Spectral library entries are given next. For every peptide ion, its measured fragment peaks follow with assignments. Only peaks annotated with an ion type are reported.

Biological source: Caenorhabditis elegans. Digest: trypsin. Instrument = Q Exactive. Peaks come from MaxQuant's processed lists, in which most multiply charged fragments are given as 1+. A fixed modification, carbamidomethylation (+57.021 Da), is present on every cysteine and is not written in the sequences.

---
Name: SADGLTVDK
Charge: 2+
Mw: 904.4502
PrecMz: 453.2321
mzs: [818.43,747.39,729.38,632.36,575.34,462.26,387.19,361.21,316.15,286.14,274.10,262.14,215.14,201.12,197.13,187.14,187.07,183.11,173.13,171.11,159.08,147.11,143.12]
intensities: [35,999,46,351,44,225,112,117,53,29,31,286,54,119,46,35,34,29,379,53,693,389,235]
assignment: ["y8","y7","y7-H2O","y6","y5","y4","int(DGLT)","y3","int(TVD)","int(DGL)","b3","y2","int(LT)","int(TV)","int(LT-H2O)","int(LT-CO)","int(AD)","int(TV-H2O)","int(TV-CO)","int(GL)","b2","y1","int(GL-CO)"]
ID confidence: 0.99

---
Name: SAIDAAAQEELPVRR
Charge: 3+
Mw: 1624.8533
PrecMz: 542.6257
mzs: [1467.80,1354.71,1239.68,1097.61,584.82,513.78,510.32,187.07,175.12,159.08]
intensities: [281,999,514,78,104,22,35,26,113,155]
assignment: ["y13","y12","y11","y9","y10^2","y8^2","y4-NH3","int(DA)","y1","b2"]
ID confidence: 0.99

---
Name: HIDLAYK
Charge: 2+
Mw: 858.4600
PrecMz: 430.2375
mzs: [859.47,722.40,609.32,550.30,522.30,479.26,381.21,366.18,348.17,342.20,310.18,300.16,251.15,240.13,223.16,147.11]
intensities: [559,116,121,363,97,179,71,114,79,142,252,97,249,82,373,999]
assignment: ["prec","y6","y5","b5","a5","b4","y3","b3","b3-H2O","int(IDL)","y2","int(DLA)","b2","b4^2","a2","y1"]
ID confidence: 0.99